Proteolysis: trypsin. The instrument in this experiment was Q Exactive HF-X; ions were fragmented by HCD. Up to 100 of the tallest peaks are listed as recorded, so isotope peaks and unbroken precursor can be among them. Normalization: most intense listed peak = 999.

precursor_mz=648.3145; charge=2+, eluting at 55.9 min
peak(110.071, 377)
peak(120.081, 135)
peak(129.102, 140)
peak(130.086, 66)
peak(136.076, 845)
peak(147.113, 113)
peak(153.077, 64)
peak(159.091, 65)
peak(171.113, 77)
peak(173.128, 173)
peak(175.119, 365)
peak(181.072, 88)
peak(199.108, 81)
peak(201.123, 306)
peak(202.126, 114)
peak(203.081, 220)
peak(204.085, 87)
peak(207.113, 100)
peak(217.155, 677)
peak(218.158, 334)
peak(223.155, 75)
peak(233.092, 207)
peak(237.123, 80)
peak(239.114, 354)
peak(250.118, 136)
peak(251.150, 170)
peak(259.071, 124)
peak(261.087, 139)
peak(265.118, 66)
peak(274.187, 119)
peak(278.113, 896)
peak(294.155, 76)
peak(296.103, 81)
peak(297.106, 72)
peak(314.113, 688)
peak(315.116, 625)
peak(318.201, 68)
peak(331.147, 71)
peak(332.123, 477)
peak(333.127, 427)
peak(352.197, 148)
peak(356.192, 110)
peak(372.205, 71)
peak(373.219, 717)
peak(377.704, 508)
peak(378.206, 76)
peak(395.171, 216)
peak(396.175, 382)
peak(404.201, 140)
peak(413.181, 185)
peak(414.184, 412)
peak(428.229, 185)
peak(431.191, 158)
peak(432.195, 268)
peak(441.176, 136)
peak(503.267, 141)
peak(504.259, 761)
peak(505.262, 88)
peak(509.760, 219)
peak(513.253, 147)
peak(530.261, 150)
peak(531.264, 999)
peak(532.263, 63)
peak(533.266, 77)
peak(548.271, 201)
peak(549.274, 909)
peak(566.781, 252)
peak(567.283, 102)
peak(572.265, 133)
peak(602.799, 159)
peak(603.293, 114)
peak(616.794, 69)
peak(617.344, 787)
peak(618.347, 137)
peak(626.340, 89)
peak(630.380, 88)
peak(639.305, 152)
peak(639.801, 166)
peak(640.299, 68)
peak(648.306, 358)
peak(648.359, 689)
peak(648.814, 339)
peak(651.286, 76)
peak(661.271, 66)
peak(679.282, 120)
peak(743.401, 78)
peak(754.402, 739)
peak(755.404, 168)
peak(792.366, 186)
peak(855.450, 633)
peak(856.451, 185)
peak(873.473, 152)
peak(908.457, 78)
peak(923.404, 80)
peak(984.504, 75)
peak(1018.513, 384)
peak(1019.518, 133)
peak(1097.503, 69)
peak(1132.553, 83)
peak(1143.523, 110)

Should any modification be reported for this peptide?
No, none.

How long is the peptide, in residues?
Length: 10 residues.

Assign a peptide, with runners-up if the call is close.
- YNYTHLMPTR | 99%

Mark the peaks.
175.12 -> y1, 373.22 -> y3, 504.26 -> y4, 617.34 -> y5, 754.40 -> y6, 377.70 -> y6++, 855.45 -> y7, 428.23 -> y7++, 1018.51 -> y8, 509.76 -> y8++, 1132.55 -> y9, 566.78 -> y9++, 278.11 -> b2, 441.18 -> b3, 679.28 -> b5, 792.37 -> b6, 923.40 -> b7, 356.19 -> y3-NH3, 261.09 -> b2-NH3, 661.27 -> b5-H2O, 250.12 -> a2, 413.18 -> a3, 651.29 -> a5, 639.31 -> precursor-H2O++, 639.80 -> precursor-NH3++, 171.11 -> internal PT-CO, 199.11 -> internal PT, 223.16 -> internal HL-CO, 237.12 -> internal YT-CO, 239.11 -> internal TH, 251.15 -> internal HL, 265.12 -> internal YT, 352.20 -> internal THL, 110.07 -> Imm-H, 136.08 -> Imm-Y, 378.21 -> y6++ iso1, 505.26 -> y4 iso1, 567.28 -> y9++ iso1, 618.35 -> y5 iso1, 640.30 -> precursor-NH3++ iso1, 755.40 -> y6 iso1, 856.45 -> y7 iso1, 1019.52 -> y8 iso1

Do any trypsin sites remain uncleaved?
No missed cleavages.

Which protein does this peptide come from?
60S ribosomal protein L27 (A0A0F7SI52), residues 75 to 84.

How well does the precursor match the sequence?
The theoretical m/z is 648.3137, which gives an error of +1.2 ppm.

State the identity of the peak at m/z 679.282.
The ion observed at m/z 679.282 is b5. It represents the first 5 residues (YNYTH), charge 1+.